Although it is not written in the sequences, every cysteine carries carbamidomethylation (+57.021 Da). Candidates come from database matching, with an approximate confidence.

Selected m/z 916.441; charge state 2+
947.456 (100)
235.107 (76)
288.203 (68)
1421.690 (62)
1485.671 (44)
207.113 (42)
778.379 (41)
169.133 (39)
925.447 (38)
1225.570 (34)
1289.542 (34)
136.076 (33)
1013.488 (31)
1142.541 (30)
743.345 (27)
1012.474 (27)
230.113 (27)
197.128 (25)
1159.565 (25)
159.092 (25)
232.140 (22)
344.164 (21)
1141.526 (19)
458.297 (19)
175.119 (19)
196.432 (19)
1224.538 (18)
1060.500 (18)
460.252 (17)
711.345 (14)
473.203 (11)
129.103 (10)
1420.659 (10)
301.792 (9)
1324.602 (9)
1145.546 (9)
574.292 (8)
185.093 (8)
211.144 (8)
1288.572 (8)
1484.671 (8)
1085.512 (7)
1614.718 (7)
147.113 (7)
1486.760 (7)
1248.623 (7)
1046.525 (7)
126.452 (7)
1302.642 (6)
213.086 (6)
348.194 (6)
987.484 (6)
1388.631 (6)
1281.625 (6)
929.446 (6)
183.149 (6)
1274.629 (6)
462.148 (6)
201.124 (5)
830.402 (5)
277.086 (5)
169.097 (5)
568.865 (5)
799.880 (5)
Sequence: AYLPVM[+15.9949]ESFGFNGDLR (confidence 0.99)
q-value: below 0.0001
Precursor neutral mass: 1830.867 Da
Peak assignments:
  136.076 imm. Y
  175.119 y1
  207.113 a2
  235.107 b2
  288.203 y2
  344.164 internal-PVM[+15.9949]
  348.194 b3
  460.252 y4
  473.203 internal-PVM[+15.9949]E
  574.292 y5
  778.379 y7
  925.447 y8
  1012.474 y9
  1141.526 y10
  1288.572 y11
  1484.671 y13

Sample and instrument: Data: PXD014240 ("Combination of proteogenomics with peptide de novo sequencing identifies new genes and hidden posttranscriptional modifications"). Species of origin: Sordaria macrospora. The sample: strain: R19027 (wild type); genotype: wild type; genome: PRJNA391581; material: mycelium; time: 7 days; medium: BMM liquid medium; method: trypsin digestion, pH 8. Proteolysis: trypsin.